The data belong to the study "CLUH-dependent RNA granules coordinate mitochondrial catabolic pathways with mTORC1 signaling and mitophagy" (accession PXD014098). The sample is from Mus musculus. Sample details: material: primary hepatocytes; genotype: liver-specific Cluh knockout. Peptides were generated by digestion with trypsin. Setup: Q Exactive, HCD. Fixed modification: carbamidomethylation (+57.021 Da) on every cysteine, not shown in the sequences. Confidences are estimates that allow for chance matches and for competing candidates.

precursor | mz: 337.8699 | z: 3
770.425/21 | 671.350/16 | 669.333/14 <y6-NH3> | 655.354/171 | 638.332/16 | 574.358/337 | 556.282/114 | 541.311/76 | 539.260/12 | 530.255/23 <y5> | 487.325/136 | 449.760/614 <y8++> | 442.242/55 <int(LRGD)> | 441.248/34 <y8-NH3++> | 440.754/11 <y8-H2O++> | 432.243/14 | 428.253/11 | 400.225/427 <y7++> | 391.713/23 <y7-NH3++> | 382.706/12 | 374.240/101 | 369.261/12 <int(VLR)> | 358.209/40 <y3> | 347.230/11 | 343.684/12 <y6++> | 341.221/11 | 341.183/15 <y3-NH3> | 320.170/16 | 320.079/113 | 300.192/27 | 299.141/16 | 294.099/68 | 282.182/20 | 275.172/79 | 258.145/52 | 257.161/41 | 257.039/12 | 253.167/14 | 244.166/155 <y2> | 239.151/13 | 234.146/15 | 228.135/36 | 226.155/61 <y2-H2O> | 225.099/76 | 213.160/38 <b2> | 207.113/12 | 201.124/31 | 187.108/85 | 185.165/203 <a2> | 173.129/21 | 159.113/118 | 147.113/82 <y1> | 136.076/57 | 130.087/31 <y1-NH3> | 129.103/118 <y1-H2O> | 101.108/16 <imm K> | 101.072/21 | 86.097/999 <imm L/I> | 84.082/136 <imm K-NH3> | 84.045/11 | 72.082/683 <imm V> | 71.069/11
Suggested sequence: IVLRGDNPK, probability 99%
Calculated mass: 1010.5873 Da
Mass error: +0.6 ppm
Intensity explained: 65%
Cleavages seen: 7 of 8
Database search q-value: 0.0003
Protein: Signal peptidase complex subunit 3 (Spcs3, Q6ZWQ7)
Position in protein: 109-117
Observed mass: 1010.588 Da
Residues whose order the peaks leave open: G5-D6